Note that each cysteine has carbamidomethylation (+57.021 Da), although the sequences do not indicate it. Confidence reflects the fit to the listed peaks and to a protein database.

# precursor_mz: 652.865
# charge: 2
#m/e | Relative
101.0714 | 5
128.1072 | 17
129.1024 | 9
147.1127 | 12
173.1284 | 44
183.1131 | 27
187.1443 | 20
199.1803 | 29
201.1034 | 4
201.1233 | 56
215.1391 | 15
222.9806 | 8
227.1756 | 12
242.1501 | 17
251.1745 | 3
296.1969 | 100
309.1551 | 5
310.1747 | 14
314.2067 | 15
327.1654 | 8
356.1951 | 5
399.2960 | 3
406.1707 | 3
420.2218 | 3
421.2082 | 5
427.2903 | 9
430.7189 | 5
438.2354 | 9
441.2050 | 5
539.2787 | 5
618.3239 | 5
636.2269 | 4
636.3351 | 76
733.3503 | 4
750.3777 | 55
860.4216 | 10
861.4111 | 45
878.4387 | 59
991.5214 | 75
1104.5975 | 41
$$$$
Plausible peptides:
  VTIIQNPTQYK: very high, 99%
Chemical formula: C59H97N15O18 | Monoisotopic mass: 1303.7136 Da | Source protein: 40S ribosomal protein S18 (BJF96_g1810, A0A2J8EQ20) | Protein positions: 70-80 | Precursor neutral mass: 1303.715 Da | Termini: one end was not made by the enzyme | Order not fixed by the main ion series: V1-T2
Assigned peaks: imm Q at 101.0714; y1-H2O at 129.1024; y1 at 147.1127; a2 at 173.1284; b2-H2O at 183.1131; int. TI-CO at 187.1443; int. II-CO at 199.1803; b2 at 201.1233; int. TI at 215.1391; int. II at 227.1756; int. IQ at 242.1501; b3-H2O at 296.1969; int. PTQ-H2O at 309.1551; y2 at 310.1747; b3 at 314.2067; int. PTQ at 327.1654; int. IQN at 356.1951; a4 at 399.2960; y3-H2O at 420.2218; y3-NH3 at 421.2082; b4 at 427.2903; y7-H2O²⁺ at 430.7189; y3 at 438.2354; y4 at 539.2787; y5-H2O at 618.3239; y5 at 636.3351; y6-NH3 at 733.3503; y6 at 750.3777; y7-H2O at 860.4216; y7-NH3 at 861.4111; y7 at 878.4387; y8 at 991.5214; y9 at 1104.5975

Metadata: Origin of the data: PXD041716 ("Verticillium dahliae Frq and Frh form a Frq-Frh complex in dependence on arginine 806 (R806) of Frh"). Derived from Verticillium dahliae JR2. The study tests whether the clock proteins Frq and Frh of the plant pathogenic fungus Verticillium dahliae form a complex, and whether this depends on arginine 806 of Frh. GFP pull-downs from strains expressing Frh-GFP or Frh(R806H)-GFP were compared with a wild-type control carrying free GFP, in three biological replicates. The proteins were cleaved with trypsin. These spectra were measured on Q Exactive HF. Note that fragments of known charge are reported as if singly charged.